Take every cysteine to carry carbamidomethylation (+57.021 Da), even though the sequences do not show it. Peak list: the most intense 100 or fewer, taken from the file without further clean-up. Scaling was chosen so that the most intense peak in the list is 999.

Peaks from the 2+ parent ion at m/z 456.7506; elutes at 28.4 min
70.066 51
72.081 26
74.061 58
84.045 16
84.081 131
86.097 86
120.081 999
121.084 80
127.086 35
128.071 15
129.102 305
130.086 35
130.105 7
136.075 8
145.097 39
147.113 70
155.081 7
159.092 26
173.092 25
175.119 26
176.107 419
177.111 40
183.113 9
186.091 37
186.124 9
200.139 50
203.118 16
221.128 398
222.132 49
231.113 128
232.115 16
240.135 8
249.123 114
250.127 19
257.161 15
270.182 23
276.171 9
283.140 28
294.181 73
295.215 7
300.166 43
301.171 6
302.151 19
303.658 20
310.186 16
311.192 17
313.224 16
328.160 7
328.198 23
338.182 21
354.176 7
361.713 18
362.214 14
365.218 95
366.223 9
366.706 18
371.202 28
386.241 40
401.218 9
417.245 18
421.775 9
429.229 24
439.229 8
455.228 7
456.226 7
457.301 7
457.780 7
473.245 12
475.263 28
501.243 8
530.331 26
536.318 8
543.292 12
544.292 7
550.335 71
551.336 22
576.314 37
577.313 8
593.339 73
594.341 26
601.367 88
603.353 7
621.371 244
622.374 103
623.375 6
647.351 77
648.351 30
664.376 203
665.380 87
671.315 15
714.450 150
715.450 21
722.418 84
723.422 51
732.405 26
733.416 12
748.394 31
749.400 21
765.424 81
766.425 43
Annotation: 147.113 is y1 | 294.181 is y2 | 365.218 is y3 | 536.318 is y4 | 593.339 is y5 | 664.376 is y6 | 765.424 is y7 | 249.123 is b2 | 129.102 is y1-H2O | 130.086 is y1-NH3 | 276.171 is y2-H2O | 576.314 is y5-NH3 | 647.351 is y6-NH3 | 748.394 is y7-NH3 | 231.113 is b2-H2O | 302.151 is b3-H2O | 221.128 is a2 | 145.097 is int TA-CO | 155.081 is int TA-H2O | 173.092 is int TA | 300.166 is int AGK[+43.0058] | 371.202 is int AGK[+43.0058]A | 74.061 is imm. T | 84.081 is imm. K-NH3 | 120.081 is imm. F | 121.084 is imm. F+i | 130.105 is y1-H2O+i | 222.132 is a2+i | 232.115 is b2-H2O+i | 250.127 is b2+i | 301.171 is int AGK[+43.0058]+i | 366.223 is y3+i | 577.313 is y5-NH3+i | 594.341 is y5+i | 648.351 is y6-NH3+i | 665.380 is y6+i | 749.400 is y7-NH3+i | 766.425 is y7+i
Proposed peptide: FTAGK[+43.0058]AFK
Reliability: 90%
Calculated monoisotopic mass: 911.4865 Da; Error: +0.2 ppm; Share of listed intensity explained: 61%; Bond coverage: 7 of 7; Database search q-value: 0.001; Order taken from the database: none

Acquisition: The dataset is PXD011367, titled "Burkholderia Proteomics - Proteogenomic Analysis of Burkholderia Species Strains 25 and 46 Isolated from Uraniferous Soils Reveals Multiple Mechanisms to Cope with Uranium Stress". Taxon: Burkholderia sp. H5.7(2011). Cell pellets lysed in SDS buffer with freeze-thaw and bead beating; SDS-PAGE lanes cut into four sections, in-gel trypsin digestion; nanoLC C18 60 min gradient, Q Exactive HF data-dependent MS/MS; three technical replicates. Sample conditions: strain: SRS-46; genome: SAMN08567954; material: cells; treatment: uranyl nitrate; dose: 1000 µM uranium; time: 1 day; medium: 4 M medium with 0.04% yeast extract. Proteolysis: trypsin.